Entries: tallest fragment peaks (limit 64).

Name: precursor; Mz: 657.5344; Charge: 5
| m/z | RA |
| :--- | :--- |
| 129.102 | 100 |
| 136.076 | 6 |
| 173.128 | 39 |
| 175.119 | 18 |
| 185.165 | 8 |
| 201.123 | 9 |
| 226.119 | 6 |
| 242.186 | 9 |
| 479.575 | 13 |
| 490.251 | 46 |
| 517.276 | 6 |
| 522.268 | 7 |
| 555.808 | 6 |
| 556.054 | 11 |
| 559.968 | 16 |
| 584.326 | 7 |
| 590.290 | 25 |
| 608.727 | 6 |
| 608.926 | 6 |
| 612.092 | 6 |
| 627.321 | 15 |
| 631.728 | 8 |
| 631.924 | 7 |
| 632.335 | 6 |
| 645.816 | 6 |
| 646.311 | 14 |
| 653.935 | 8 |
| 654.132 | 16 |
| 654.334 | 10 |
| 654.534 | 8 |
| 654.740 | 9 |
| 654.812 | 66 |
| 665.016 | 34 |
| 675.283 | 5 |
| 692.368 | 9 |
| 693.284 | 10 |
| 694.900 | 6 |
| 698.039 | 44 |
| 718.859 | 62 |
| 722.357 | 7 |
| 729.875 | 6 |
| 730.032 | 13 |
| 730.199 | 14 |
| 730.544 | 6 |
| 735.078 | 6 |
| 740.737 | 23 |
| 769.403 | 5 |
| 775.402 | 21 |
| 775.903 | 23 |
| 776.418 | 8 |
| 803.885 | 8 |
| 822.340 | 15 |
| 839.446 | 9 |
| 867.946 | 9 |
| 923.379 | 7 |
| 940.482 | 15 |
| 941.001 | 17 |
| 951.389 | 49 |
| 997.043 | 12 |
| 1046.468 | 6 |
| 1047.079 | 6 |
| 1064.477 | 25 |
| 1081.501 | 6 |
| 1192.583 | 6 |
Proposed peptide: EDRYEEEIKVLSDKLKEAETRAEFAER
Estimated confidence: 99%
Elemental formula: C141H227N39O51
Precursor mass error: -0.4 ppm
Matched intensity: 59%
Cleavages seen: 14 of 26
Source protein: Tropomyosin alpha-1 chain (TPM1, P09493)
Taxon: Homo sapiens
Measured neutral mass: 3282.636 Da
Order taken from the database: D2-E5, E6-I8, S12-D13, A18-E19, T20-E23, F24-E26
Fragment assignments: 136.076 (immonium Y); 173.128 (int(LS-28)); 175.119 (y(1)); 201.123 (int(LS)); 242.186 (int(IK)); 479.575 (y(12)^3); 490.251 (y(8)^2); 517.276 (y(13)^3); 522.268 (y(4)); 559.968 (y(14)^3); 590.290 (y(10)^2); 627.321 (y(16)^3); 631.728 (y(26)^5); 631.924 (y(26)^5 iso1); 646.311 (b(10)^2); 653.935 (prec-18^5); 654.132 (prec-17^5); 654.334 (prec-17^5 iso1); 654.534 (prec-17^5 iso2); 654.740 (prec-17^5 iso3); 654.812 (y(11)^2); 665.016 (y(17)^3); 693.284 (b(5)); 698.039 (y(18)^3); 718.859 (y(12)^2); 740.737 (y(19)^3); 775.402 (y(13)^2); 775.903 (y(13)^2 iso1); 803.885 (b(13)^2); 839.446 (y(14)^2); 940.482 (y(16)^2)

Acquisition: The sample analysed here came from Homo sapiens. Sample conditions: clinical group: histologically normal; time: fetal; material: gut; extract: basic reversed-phase peptide fractionation; method: basic reversed-phase fractionation, LTQ Orbitrap Elite; fraction: 06. Protease for the digest: trypsin. Spectra were acquired by HCD fragmentation.